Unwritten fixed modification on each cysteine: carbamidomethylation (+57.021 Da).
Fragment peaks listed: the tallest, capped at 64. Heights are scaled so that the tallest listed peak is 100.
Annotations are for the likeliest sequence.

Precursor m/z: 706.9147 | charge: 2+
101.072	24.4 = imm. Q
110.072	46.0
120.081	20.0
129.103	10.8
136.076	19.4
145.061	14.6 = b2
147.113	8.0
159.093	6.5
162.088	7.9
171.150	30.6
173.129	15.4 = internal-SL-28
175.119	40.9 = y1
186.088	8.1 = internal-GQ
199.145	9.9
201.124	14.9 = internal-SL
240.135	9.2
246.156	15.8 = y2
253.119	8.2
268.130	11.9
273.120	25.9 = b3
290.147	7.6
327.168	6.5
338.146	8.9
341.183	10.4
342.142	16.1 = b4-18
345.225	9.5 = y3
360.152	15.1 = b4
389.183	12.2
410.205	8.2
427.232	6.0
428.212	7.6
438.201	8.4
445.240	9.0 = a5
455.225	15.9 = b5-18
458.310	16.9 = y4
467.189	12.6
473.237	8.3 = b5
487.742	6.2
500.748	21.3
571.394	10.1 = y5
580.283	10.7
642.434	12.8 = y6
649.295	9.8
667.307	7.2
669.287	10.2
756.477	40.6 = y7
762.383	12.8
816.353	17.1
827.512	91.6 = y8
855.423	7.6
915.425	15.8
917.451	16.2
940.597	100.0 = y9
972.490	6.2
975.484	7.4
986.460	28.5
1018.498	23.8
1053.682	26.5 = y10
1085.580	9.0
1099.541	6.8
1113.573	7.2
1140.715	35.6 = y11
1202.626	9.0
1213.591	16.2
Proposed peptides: {"SGQSLLANAILVAR": "99%"}
PTMs: none; Elemental formula: C61H109N19O19; Theoretical neutral mass: 1411.8147 Da; Intensity explained: 52%; From protein: Cysteine protease (SMACR_08321, A0A8S8ZN70); Location: 239-252

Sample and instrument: The sample analysed here came from Sordaria macrospora. Conditions of this sample: material: mycelium; medium: Sordaria Westergaard's medium with 50 nM biotin and 40 mg/L arginine; time: 4 days growth; treatment: biotin boost 10 µM, 30 min; extract: biotin affinity purification (Strep-Tactin). Proteins were cut into peptides with trypsin. Measurements were performed with Q Exactive HF as the instrument. These are deconvoluted peaks, so an ion of higher charge, the precursor included, can appear at its 1+ m/z.